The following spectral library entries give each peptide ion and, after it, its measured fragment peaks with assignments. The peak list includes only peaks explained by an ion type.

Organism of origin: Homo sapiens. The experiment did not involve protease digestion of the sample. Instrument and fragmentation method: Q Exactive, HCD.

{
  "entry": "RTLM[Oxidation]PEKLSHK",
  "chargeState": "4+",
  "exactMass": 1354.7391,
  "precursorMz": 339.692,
  "x": [147.113, 230.161, 258.156, 266.161, 280.165, 284.172, 323.692, 323.944, 343.245, 353.191, 353.229, 362.210, 371.206, 371.240, 410.737, 419.742, 466.278, 484.287, 594.373, 612.382, 692.372, 723.414, 741.425],
  "intensity": [8.8, 3.0, 19.3, 3.4, 5.2, 7.0, 17.8, 13.3, 22.8, 4.2, 3.2, 3.0, 8.2, 100.0, 9.3, 38.8, 4.4, 8.0, 3.3, 14.7, 3.1, 5.2, 13.4],
  "ion": ["y1", "a2", "b2", "y2-H2O", "y7³⁺", "y2", "precursor-CH4SO⁴⁺", "precursor-CH4SO⁴⁺ 13C", "a3", "y3-H2O", "b3-H2O", "y6-H2O²⁺", "y3", "b3", "y7-H2O²⁺", "y7²⁺", "y4-H2O", "y4", "y5-H2O", "y5", "internal PEKLSH", "y6-H2O", "y6"]
}
Estimated confidence: 0.99

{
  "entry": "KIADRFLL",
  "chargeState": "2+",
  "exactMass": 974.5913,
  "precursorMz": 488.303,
  "x": [120.081, 132.102, 214.191, 224.176, 225.159, 242.186, 245.186, 343.172, 414.242, 422.755, 479.789, 548.355, 663.383, 716.407, 734.419, 844.503, 847.503],
  "intensity": [9.9, 12.4, 3.3, 3.3, 4.4, 4.8, 2.0, 1.9, 2.3, 5.9, 15.8, 9.7, 6.5, 3.1, 100.0, 2.3, 64.5],
  "ion": ["imm. F", "y1", "a2", "b2-H2O", "b2-NH3", "b2", "y2", "internal ADR", "b7-NH3²⁺", "b7²⁺", "precursor-NH3²⁺", "y4", "y5", "y6-H2O", "y6", "b7", "y7"]
}
Estimated confidence: 0.99

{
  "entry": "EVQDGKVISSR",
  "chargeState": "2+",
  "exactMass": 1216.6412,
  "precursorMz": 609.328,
  "x": [158.092, 175.119, 186.124, 201.123, 211.108, 228.134, 229.118, 244.093, 262.151, 339.165, 349.183, 357.177, 373.730, 431.241, 454.192, 462.267, 472.202, 486.266, 486.759, 495.272, 544.805, 561.335, 600.323, 689.428, 738.377, 746.451, 756.386, 861.478, 972.508, 989.536],
  "intensity": [2.8, 10.4, 4.8, 37.0, 11.6, 3.2, 13.7, 10.3, 4.6, 9.5, 21.2, 4.6, 5.5, 6.0, 5.1, 20.7, 2.7, 21.6, 33.0, 38.3, 19.9, 28.8, 100.0, 9.8, 4.3, 33.3, 4.0, 44.0, 9.1, 36.5],
  "ion": ["y1-NH3", "y1", "internal GK", "a2", "b2-H2O", "internal VQ", "b2", "internal QD", "y2", "b3-H2O", "y3", "b3", "y7²⁺", "y8²⁺", "b4-H2O", "y4", "b4", "y9-H2O²⁺", "y9-NH3²⁺", "y9²⁺", "y10²⁺", "y5", "precursor-H2O²⁺", "y6", "b7-H2O", "y7", "b7", "y8", "y9-NH3", "y9"]
}
Estimated confidence: 0.99